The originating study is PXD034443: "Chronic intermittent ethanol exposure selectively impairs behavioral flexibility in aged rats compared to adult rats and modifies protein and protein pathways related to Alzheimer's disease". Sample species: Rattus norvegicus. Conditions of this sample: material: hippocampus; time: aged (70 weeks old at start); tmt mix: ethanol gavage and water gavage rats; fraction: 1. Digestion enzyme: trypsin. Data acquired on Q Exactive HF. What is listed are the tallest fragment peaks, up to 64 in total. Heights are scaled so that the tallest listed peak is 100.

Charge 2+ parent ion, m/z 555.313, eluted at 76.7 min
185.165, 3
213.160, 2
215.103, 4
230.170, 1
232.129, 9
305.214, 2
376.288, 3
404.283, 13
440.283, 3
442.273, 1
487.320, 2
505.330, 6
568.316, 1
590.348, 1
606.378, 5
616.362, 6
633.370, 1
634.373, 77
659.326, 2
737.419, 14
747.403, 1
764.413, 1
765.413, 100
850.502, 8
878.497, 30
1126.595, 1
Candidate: (tmtpro)-VTEMLVN (prob. 0.98)
PTMs: a TMTpro tag on the N-terminus
Theoretical neutral mass: 1108.6123 Da
Observed mass: 1108.611 Da
Termini: one end was not made by the enzyme
Order not fixed by the main ion series: V6-N7
Fragment assignments:
185.165, 3 = internal LV-CO
213.160, 2 = internal LV
215.103, 4 = y2-NH3
230.170, 1 = unassigned
232.129, 9 = y2
305.214, 2 = intact tag
376.288, 3 = a1
404.283, 13 = b1
440.283, 3 = unassigned
442.273, 1 = unassigned
487.320, 2 = b2-H2O
505.330, 6 = b2
568.316, 1 = unassigned
590.348, 1 = unassigned
606.378, 5 = a3
616.362, 6 = b3-H2O
633.370, 1 = unassigned
634.373, 77 = b3
659.326, 2 = unassigned
737.419, 14 = a4
747.403, 1 = b4-H2O
764.413, 1 = unassigned
765.413, 100 = b4
850.502, 8 = a5
878.497, 30 = b5
1126.595, 1 = unassigned